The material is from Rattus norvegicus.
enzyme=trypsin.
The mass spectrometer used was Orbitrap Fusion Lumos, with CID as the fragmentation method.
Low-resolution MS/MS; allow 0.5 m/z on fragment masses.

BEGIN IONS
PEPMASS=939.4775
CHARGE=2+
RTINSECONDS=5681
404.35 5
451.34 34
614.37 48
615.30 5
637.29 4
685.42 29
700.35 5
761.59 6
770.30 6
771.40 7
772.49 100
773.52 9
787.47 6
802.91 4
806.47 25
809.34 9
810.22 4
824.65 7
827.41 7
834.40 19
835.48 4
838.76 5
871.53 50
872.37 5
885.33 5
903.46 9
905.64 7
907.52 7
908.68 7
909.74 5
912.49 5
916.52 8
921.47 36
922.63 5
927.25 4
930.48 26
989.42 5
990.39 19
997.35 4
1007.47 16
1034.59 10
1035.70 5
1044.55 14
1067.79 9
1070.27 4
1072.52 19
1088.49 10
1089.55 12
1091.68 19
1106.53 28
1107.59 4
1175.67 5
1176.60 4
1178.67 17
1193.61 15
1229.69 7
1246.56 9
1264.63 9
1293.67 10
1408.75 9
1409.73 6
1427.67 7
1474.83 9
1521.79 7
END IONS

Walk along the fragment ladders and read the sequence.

Precursor m/z = 939.4775, charge = 2+, neutral mass = 1876.940 Da.

Series: y; read from: C-terminus; start: water plus a proton (19.018):
y1 451.34: +432.32 = K(+304.21)
y2 614.37: +163.03 = Y
y3 685.42: +71.05 = A
y4 772.49: +87.07 = S
y5 871.53: +99.04 = V
y6 1034.59: +163.06 = Y
y7 1091.68: +57.09 = G
y8 1178.67: +86.99 = S
y9 1293.67: +115.00 = D
y10 1408.75: +115.08 = D
y11 1521.79: +113.04 = L/I
Last y -> MH+ (whole peptide): 356.16 = unidentified residues

b series | from N-terminus | start H+ (1.007):
b? 700.35: +699.34 = unidentified residues
b? 787.47: +87.12 = S
b? 1007.47: +220.00 = possibly G + Y (order not shown)
b? 1106.53: +99.06 = V
b? 1193.61: +87.08 = S
b? 1264.63: +71.02 = A
b? 1427.67: +163.04 = Y
How far from the last b ion to MH+ minus water? 432.27 = K(+304.21)

Together the steps give <356.16>LDDSGYVSAYK(+304.21), with each open stretch written as its mass. Read L as L or I.

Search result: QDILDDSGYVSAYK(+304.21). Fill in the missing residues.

356.16 = QDI (calculated 356.170)
Its calculated mass is 1876.938 Da, and the precursor gives 1876.940.

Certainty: 99%
Fragment annotation: 772.49 -> y4, 871.53 -> y5, 614.37 -> y2, 451.34 -> y1, 685.42 -> y3, 1106.53 -> b10, 930.48 -> p-18^2, 990.39 -> b9-17, 1091.68 -> y7, 1178.67 -> y8, 1007.47 -> b9, 1193.61 -> b11, 1089.55 -> b10-17, 1293.67 -> y9, 1088.49 -> b10-18, 1034.59 -> y6, 1408.75 -> y10, 1264.63 -> b12, 1246.56 -> b12-18, 773.52 -> y4 isotope, 827.41 -> b8-17, 1521.79 -> y11, 1427.67 -> b13, 761.59 -> y11^2, 787.47 -> b7, 770.30 -> b7-17, 615.30 -> y2 isotope, 989.42 -> b9-18, 872.37 -> y5 isotope, 700.35 -> b6, 1175.67 -> b11-18, 1035.70 -> y6 isotope, 1107.59 -> b10 isotope